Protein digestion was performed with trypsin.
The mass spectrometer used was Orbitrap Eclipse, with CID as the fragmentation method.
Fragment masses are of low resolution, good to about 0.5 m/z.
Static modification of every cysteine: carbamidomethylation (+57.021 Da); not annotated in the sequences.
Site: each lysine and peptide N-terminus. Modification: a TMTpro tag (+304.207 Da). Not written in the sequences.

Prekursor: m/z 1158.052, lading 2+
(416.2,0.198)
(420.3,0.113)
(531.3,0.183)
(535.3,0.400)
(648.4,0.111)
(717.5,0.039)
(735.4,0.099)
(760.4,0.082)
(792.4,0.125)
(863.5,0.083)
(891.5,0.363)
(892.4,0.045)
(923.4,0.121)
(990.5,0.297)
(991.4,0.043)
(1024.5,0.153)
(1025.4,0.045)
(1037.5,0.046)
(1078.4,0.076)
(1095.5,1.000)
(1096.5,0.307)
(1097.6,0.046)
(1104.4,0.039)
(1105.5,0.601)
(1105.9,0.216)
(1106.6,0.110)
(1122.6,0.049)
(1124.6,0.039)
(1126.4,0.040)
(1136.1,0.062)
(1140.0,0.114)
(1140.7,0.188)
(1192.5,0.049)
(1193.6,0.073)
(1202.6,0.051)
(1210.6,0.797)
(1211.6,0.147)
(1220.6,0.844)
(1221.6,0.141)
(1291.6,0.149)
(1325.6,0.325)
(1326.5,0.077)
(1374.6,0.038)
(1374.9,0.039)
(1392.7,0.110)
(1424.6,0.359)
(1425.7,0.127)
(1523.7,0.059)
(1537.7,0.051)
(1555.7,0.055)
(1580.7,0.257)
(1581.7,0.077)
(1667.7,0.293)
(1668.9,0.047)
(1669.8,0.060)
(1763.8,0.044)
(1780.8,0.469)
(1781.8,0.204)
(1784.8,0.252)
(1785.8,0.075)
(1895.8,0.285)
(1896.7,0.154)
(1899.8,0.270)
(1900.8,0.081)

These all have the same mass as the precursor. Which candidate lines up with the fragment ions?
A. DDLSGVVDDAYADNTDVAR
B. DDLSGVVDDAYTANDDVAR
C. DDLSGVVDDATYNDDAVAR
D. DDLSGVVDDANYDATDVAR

Option: C; peptide: DDLSGVVDDATYNDDAVAR. Matched b and y ions stand at 20 for A, 22 for B, 29 for C and 20 for D.

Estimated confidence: 99%
Matched peaks: 416.2 [y4+] | 420.3 [b1+] | 531.3 [y5+] | 535.3 [b2+] | 648.4 [b3+] | 717.5 [b4-H2O+] | 735.4 [b4+] | 760.4 [y7+] | 792.4 [b5+] | 863.5 [a6+] | 891.5 [b6+] | 892.4 [b6+ isotope] | 923.4 [y8+] | 990.5 [b7+] | 991.4 [b7+ isotope] | 1024.5 [y9+] | 1025.4 [y9+ isotope] | 1078.4 [y10-NH3+] | 1095.5 [y10+] | 1096.5 [y10+ isotope] | 1105.5 [b8+] | 1192.5 [y11-H2O+] | 1193.6 [y11-NH3+] | 1202.6 [b9-H2O+] | 1210.6 [y11+] | 1211.6 [y11+ isotope] | 1220.6 [b9+] | 1221.6 [b9+ isotope] | 1291.6 [b10+] | 1325.6 [y12+] | 1326.5 [y12+ isotope] | 1374.6 [b11-H2O+] | 1392.7 [b11+] | 1424.6 [y13+] | 1425.7 [y13+ isotope] | 1523.7 [y14+] | 1537.7 [b12-H2O+] | 1555.7 [b12+] | 1580.7 [y15+] | 1581.7 [y15+ isotope] | 1667.7 [y16+] | 1668.9 [y16+ isotope] | 1669.8 [b13+] | 1763.8 [y17-NH3+] | 1780.8 [y17+] | 1781.8 [y17+ isotope] | 1784.8 [b14+] | 1785.8 [b14+ isotope] | 1895.8 [y18+] | 1896.7 [y18+ isotope] | 1899.8 [b15+] | 1900.8 [b15+ isotope]